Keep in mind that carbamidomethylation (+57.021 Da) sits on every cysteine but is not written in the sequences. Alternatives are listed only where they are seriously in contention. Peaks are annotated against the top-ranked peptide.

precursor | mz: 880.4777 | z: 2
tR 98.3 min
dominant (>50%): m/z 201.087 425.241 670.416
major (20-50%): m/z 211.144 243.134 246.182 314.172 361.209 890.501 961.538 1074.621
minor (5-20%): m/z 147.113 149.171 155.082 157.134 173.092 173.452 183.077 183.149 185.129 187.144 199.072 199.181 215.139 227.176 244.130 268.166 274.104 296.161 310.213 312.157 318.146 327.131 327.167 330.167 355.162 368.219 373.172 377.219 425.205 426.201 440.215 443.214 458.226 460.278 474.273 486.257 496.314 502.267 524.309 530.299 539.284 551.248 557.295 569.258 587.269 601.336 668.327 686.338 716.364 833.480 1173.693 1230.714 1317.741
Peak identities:
- 147.113: y1
- 246.182: y2
- 361.209: y3
- 460.278: y4
- 670.416: y6
- 833.480: y7
- 890.501: y8
- 961.538: y9
- 1074.621: y10
- 1173.693: y11
- 1230.714: y12
- 1317.741: y13
- 201.087: b2
- 314.172: b3
- 443.214: b4
- 587.269: b6
- 686.338: b7
- 183.077: b2-H2O
- 296.161: b3-H2O
- 425.205: b4-H2O
- 569.258: b6-H2O
- 668.327: b7-H2O
- 173.092: a2
- 157.134: internal-AL-CO
- 183.149: internal-PL-CO
- 185.129: internal-AL
- 211.144: internal-PL
- 215.139: internal-LE-CO
- 243.134: internal-LE
- 244.130: internal-SGV
- 274.104: internal-ESG
- 310.213: internal-PLV
- 312.157: internal-LES-H2O
- 318.146: internal-GYP
- 330.167: internal-LES
- 373.172: internal-ESGV
- 425.241: internal-PLVD
- 524.309: internal-PLVDV
Suggested sequence: EALESGVIAGYPLVDVK (firm)
Mods: none; Error: +0.3 ppm; Matched intensity: 80%; Bonds covered: 14 of 16; Protein: Elongation factor G (fusA, Q8R602); Residues: 548-564; Taxon: Fusobacterium nucleatum; Precursor neutral mass: 1758.941 Da; Residues whose order the peaks leave open: E1-A2, P12-L13

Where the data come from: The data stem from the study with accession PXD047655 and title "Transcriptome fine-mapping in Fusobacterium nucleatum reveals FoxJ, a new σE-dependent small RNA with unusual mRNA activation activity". Sample species: Fusobacterium nucleatum subsp. nucleatum ATCC 23726. Sample conditions: strain: ATCC 23726; material: cells; genome: NZ_CP028109.1. Proteins were proteolysed with trypsin. MS instrument: Orbitrap Fusion | fragmentation: HCD.